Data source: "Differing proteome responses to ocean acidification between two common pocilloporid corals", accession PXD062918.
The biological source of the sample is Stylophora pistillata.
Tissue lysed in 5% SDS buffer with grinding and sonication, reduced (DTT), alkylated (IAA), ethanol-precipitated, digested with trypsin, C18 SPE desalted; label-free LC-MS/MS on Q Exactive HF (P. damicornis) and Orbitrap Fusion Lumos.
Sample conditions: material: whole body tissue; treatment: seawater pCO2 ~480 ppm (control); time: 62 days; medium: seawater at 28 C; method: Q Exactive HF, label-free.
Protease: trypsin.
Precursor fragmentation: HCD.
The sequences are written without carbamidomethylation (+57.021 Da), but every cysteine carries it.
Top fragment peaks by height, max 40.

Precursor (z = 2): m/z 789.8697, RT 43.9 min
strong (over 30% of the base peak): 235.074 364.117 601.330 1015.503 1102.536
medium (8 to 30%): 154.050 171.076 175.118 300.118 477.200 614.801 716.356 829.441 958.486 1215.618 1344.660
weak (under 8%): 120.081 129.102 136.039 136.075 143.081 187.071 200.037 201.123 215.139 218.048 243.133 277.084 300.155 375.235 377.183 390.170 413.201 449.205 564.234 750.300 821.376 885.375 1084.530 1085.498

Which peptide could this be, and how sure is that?
SM[Oxidation]ELSGEIDPETVR
Reliability: very high, 99%

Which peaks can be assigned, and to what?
[(171.076, "b2-CH4SO"), (175.118, "y1"), (187.071, "GE internal"), (201.123, "LS internal"), (215.139, "EL-CO internal"), (235.074, "b2"), (243.133, "EL internal"), (277.084, "M[Oxidation]E internal"), (300.118, "b3-CH4SO"), (300.155, "GEI internal"), (364.117, "b3"), (375.235, "y3"), (390.170, "M[Oxidation]EL internal"), (413.201, "b4-CH4SO"), (449.205, "a4"), (477.200, "b4"), (564.234, "b5"), (601.330, "y5"), (716.356, "y6"), (750.300, "b7"), (829.441, "y7"), (958.486, "y8"), (1015.503, "y9"), (1084.530, "y10-H2O"), (1102.536, "y10"), (1215.618, "y11"), (1344.660, "y12")]

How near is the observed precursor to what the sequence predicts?
Taking 789.8694 as the calculated m/z, the error equals +0.3 ppm.

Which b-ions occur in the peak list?
b2, b3, b4, b5 and b7.

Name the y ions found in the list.
y1, y3, y5, y6, y7, y8, y9, y10, y11 and y12.

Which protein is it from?
Rootletin (CROCC, A0A2B4S4W2), residues 1539 to 1552.